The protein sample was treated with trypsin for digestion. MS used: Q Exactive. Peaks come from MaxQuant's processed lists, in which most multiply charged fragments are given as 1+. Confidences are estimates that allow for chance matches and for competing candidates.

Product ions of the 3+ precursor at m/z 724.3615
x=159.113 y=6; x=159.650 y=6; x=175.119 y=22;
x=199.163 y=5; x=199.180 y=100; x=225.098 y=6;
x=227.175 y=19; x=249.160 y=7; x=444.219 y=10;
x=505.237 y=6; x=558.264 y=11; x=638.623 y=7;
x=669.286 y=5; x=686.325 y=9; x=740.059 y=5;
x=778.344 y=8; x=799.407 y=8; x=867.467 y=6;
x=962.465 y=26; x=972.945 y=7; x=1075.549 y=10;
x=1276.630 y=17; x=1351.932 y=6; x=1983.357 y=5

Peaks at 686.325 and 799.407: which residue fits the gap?
The step is 113.082; leucine or isoleucine (L/I) has residue mass 113.084 and matches it.

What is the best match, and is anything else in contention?
LISVDTEHSNIYLQNGPDR - 99%

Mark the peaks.
199.180 a2
962.465 y8
175.119 y1
227.175 b2
1276.630 y11
558.264 y5
1075.549 y9
444.219 y4
686.325 y6
799.407 y7
972.945 y17++
225.098 HS internal
669.286 y6-NH3

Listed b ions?
b2.

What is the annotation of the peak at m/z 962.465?
The ion observed at m/z 962.465 is y8. It represents the last 8 residues (YLQNGPDR), charge 1+.